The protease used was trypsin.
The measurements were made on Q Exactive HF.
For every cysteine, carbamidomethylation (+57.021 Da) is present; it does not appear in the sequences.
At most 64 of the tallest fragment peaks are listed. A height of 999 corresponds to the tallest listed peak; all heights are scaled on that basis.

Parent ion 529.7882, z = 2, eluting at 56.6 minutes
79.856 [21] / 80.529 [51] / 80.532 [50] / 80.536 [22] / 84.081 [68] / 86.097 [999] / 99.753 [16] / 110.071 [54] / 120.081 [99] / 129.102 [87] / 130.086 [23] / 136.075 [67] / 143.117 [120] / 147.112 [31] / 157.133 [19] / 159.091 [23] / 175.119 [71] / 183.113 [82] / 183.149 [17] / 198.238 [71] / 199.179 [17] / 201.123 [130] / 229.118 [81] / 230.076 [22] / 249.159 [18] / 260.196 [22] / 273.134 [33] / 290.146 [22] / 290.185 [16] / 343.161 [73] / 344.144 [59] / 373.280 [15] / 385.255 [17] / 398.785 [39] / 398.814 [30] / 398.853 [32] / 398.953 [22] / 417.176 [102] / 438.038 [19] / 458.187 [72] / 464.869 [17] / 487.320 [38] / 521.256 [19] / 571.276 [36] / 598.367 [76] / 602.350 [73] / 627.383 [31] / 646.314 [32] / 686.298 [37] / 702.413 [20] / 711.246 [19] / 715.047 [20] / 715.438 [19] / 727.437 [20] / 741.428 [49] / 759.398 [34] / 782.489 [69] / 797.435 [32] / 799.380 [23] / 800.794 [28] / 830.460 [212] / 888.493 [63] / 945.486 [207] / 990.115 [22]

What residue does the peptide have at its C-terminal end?
Lysine, K.

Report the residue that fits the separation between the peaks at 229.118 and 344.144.
They sit 115.026 apart, and that matches aspartate (D) (residue mass 115.027).

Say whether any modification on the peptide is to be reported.
No reportable modification.

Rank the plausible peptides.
{"LDDVEILNK": 0.95}

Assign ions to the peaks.
imm. K-NH3 (84.081), imm. L/I (86.097), y1-H2O (129.102), y1-NH3 (130.086), y1 (147.112), a2 (201.123), b2 (229.118), b3 (344.144), y4 (487.320), y6 (715.438), y7 (830.460), y8 (945.486)

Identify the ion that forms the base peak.
The peak at m/z 86.097 is assigned to imm. L/I, which represents the immonium ion of leucine or isoleucine.